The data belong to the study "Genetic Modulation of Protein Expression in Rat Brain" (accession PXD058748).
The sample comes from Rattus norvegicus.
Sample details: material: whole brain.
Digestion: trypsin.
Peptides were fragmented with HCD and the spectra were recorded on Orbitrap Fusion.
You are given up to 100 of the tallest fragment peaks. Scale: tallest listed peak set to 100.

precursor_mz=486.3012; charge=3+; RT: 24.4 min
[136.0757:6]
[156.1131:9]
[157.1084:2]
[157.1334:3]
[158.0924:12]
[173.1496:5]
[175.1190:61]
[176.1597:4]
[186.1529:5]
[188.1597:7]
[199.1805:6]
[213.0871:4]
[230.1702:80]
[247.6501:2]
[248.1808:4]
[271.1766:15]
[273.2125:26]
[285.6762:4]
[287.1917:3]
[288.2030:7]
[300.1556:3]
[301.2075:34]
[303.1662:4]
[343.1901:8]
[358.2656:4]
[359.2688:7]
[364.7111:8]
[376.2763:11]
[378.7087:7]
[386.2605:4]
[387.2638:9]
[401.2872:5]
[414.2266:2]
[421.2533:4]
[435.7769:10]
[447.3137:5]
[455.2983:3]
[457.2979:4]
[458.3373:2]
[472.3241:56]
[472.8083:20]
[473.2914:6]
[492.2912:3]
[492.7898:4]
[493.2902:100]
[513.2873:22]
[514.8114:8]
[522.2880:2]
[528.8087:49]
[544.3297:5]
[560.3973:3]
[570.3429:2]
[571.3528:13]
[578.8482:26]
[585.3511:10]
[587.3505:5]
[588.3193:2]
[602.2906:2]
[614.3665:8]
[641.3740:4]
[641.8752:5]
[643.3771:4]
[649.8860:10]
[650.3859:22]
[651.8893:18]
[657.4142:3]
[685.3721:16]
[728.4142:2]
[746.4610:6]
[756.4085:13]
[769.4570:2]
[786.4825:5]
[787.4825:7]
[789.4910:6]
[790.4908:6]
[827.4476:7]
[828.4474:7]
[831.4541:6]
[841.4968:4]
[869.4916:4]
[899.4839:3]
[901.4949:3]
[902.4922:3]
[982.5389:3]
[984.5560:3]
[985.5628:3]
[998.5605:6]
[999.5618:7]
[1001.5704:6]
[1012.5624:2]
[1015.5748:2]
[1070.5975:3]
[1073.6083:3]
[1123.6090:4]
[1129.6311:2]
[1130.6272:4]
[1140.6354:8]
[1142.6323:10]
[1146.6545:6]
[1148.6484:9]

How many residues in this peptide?
It has 9 residues.

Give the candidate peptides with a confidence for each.
[TMT6plex]-APDK[TMT6plex]DAILR
Match confidence: very high, 99%
Could also be: n/a

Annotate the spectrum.
| m/z | ion |
|---|---|
| 175.12 | y(1) +R |
| 288.20 | y(2) +L |
| 401.29 | y(3) +I |
| 472.32 | y(4) +A |
| 587.35 | y(5) +D |
| 472.81 | y(6)++ +K[TMT6plex] |
| 578.85 | y(8)++ +PD |
| 301.21 | b(1) +[TMT6plex]-A |
| 513.29 | b(3) +PD |
| 435.78 | b(4)++ +K[TMT6plex] |
| 493.29 | b(5)++ +D |
| 528.81 | b(6)++ +A |
| 585.35 | b(7)++ +I |
| 157.11 | y(1)-H2O |
| 158.09 | y(1)-NH3 |
| 271.18 | y(2)-NH3 |
| 455.30 | y(4)-NH3 |
| 273.21 | a(1) |
| 213.09 | internal PD |
| 300.16 | internal DAI |
| 473.29 | internal DK[TMT6plex] |
| 544.33 | internal K[TMT6plex]DA |
| 570.34 | internal PDK[TMT6plex] |
| 588.32 | internal DK[TMT6plex]D |
| 657.41 | internal K[TMT6plex]DAI |
| 685.37 | internal PDK[TMT6plex]D |
| 756.41 | internal PDK[TMT6plex]DA |
| 869.49 | internal PDK[TMT6plex]DAI |
| 230.17 | whole tag |

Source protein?
Ubiquitin-associated domain-containing protein 1 (Ubac1, Q5XIR9), residues 118 to 126 (other genes whose proteins hold it: 1).

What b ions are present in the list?
b1, b3, b4, b5, b6 and b7.